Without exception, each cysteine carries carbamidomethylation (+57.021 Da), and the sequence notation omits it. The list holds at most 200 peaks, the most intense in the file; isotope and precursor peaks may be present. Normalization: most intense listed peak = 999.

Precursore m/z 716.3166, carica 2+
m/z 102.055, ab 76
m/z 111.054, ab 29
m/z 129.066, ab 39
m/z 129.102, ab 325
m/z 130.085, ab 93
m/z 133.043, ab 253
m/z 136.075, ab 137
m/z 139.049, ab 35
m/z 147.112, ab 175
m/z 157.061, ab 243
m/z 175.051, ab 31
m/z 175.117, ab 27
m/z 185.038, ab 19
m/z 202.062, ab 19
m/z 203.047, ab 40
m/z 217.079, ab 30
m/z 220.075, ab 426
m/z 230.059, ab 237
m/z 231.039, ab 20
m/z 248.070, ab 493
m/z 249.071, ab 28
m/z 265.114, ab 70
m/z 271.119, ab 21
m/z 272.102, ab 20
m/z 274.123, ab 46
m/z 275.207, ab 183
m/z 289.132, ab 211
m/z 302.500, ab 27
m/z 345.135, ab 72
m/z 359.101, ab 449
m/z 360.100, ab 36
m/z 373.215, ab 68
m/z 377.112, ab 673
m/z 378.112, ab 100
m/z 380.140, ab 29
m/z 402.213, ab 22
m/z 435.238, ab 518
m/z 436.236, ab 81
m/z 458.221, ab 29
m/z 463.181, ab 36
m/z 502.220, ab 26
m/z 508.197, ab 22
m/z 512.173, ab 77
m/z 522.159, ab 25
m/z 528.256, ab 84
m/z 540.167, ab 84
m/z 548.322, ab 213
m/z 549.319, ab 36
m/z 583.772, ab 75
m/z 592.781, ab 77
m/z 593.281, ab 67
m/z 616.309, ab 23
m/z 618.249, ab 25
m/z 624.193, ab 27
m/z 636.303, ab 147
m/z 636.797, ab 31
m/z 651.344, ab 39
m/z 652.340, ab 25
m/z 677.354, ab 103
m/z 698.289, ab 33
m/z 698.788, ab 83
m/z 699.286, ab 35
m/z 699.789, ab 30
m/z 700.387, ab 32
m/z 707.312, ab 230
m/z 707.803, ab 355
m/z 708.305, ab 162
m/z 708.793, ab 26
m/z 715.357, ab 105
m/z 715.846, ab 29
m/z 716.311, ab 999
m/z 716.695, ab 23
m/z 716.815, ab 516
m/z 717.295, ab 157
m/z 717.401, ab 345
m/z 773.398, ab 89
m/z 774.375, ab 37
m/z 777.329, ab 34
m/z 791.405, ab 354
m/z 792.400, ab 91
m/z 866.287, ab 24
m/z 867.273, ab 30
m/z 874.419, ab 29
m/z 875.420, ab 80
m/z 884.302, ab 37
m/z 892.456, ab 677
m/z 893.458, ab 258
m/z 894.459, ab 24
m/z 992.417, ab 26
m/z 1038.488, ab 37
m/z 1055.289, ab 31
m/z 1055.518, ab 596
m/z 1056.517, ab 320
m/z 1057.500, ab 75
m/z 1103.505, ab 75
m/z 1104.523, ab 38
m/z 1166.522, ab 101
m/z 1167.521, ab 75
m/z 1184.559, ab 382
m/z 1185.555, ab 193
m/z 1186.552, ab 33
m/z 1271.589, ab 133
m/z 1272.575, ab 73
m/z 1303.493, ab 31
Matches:
1) CSEYTNEICKK [0.99]
Mods: only the fixed ones
Mass error: +1.1 ppm
Bond coverage: 9 of 10
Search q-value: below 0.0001
From protein: Isocitrate dehydrogenase [NAD] subunit, mitochondrial (100115212, A0A7M7Q8T7)
Species: Nasonia vitripennis
Order taken from the database: N6-E7
Labelled peaks: y1 at 147.112, y2 at 275.207, y3 at 435.238, y4 at 548.322, y6 at 791.405, y7 at 892.456, y8 at 1055.518, y8^2 at 528.256, y9 at 1184.559, y9^2 at 592.781, y10 at 1271.589, y10^2 at 636.303, b2 at 248.070, b3 at 377.112, b7 at 884.302, y1-H2O at 129.102, y1-NH3 at 130.085, y6-H2O at 773.398, y6-NH3 at 774.375, y7-NH3 at 875.420, y8-NH3 at 1038.488, y9-H2O^2 at 583.772, b2-H2O at 230.059, b3-H2O at 359.101, b4-H2O at 522.159, b7-H2O at 866.287, b7-NH3 at 867.273, a1 at 133.043, a2 at 220.075, precursor-H2O^2 at 707.312, precursor-NH3^2 at 707.803, precursor^2 at 716.311, internal-IC at 274.123, internal-CK at 289.132, internal-ICK at 402.213, internal-TNEI at 458.221, E immonium at 102.055, Y immonium at 136.075, b2 M+1 at 249.071, b3 M+1 at 378.112, y9^2 M+1 at 593.281, precursor-NH3^2 M+1 at 708.305, precursor^2 M+1 at 716.815, y7 M+1 at 893.458, y7 M+2 at 894.459, y8 M+1 at 1056.517, y9 M+1 at 1185.555, y9 M+2 at 1186.552

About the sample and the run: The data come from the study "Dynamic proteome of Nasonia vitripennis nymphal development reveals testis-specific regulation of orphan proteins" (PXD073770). This sample is of Nasonia vitripennis origin. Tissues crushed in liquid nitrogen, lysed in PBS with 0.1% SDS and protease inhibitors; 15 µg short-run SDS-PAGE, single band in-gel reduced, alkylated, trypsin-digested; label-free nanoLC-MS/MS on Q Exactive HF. Digested with trypsin. The data come from Q Exactive HF.